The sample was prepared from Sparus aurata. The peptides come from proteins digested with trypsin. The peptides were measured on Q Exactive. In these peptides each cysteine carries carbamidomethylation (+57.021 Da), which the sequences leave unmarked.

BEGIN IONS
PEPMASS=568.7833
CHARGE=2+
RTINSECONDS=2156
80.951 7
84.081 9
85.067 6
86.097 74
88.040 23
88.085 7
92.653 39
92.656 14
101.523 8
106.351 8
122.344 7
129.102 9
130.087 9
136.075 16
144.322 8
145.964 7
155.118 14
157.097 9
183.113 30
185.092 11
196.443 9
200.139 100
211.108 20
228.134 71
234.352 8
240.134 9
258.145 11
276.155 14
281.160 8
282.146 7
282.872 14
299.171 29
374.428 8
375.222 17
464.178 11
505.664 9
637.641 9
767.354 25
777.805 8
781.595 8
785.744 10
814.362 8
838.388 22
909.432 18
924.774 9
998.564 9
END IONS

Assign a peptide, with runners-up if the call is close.
NLAAGGYDVEK
Est. probability: 0.99

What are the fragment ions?
200.139,a2
86.097,imm L/I
228.134,b2
299.171,b3
767.354,y7
88.040,imm D
838.388,y8
211.108,b2-NH3
909.432,y9
375.222,y3
136.075,imm Y
276.155,y2
258.145,y2-H2O
130.087,y1-NH3
129.102,y1-H2O
84.081,imm K-NH3
281.160,b3-H2O
282.146,b3-NH3